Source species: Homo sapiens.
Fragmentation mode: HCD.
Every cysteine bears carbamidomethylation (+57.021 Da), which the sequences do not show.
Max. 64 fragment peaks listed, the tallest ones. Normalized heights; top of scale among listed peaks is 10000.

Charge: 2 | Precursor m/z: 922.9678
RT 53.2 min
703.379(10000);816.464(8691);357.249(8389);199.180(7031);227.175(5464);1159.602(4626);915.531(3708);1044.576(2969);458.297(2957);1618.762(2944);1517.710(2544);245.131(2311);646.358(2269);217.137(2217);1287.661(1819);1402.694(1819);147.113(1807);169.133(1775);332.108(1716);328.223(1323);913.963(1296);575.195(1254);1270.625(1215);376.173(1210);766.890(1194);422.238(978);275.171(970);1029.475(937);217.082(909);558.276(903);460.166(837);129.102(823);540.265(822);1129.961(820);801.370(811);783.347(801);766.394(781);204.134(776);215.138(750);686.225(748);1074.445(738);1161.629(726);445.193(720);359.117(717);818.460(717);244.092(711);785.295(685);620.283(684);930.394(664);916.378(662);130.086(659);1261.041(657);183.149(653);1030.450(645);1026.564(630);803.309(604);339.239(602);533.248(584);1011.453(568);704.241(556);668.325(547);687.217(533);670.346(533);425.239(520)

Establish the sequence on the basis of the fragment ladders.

With a charge of 2+, the precursor at m/z 922.9678 amounts to 1843.921 Da as a neutral molecule.

y series read C-terminus first; origin at water plus a proton (19.018):
y1 147.113: +128.095 = K
y3 357.249: +210.136 = possibly L/I + P (order not shown)
y4 458.297: +101.048 = T
y6 646.358: +188.061 = possibly G + M, or S + T (order not shown)
y7 703.379: +57.021 = G
y8 816.464: +113.085 = L/I
y9 915.531: +99.067 = V
y10 1044.576: +129.045 = E
y11 1159.602: +115.026 = D
y12 1287.661: +128.059 = Q
y13 1402.694: +115.033 = D
y14 1517.710: +115.016 = D
y15 1618.762: +101.052 = T
From the last y ion to the whole peptide (MH+): 226.17 = maybe L/I + L/I

b series from the N-terminal end, starting value H+ (1.007):
b2 227.175: +226.168 = maybe L/I + L/I
b3 328.223: +101.048 = T
b5 558.276: +230.053 = maybe D + D
b7 801.370: +243.094 = possibly D + Q, or E + N, or G + W (order not shown)
b9 1029.475: +228.105 = possibly D + L/I, or E + V, or M + P, or N + N (order not shown)

What the steps support is [226.168]TDDQDEVLG[188.061]T[210.136]K; they leave the rest open. I and L are not distinguished.

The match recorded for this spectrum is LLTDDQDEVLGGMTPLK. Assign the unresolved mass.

LL accounts for the 226.168 gap (calc. 226.168).
GM accounts for the 188.061 gap (calc. 188.062).
PL accounts for the 210.136 gap (calc. 210.137).
Its calculated mass is 1843.924 Da, and the precursor gives 1843.921.

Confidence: very high, 99%
Fragment matches:
129.102	y1-H2O
130.086	y1-NH3
147.113	y1
199.180	a2
215.138	LT internal
217.082	TD internal
227.175	b2
244.092	DQ internal
328.223	b3
332.108	TDD internal
339.239	y3-H2O
357.249	y3
359.117	DDQ internal
425.239	b4-H2O
445.193	LTDD internal
458.297	y4
460.166	TDDQ internal
540.265	b5-H2O
558.276	b5
646.358	y6
668.325	b6-H2O
703.379	y7
783.347	b7-H2O
801.370	b7
816.464	y8
913.963	precursor-H2O^2+
915.531	y9
1011.453	b9-H2O
1026.564	y10-H2O
1029.475	b9
1044.576	y10
1159.602	y11
1270.625	y12-NH3
1287.661	y12
1402.694	y13
1517.710	y14
1618.762	y15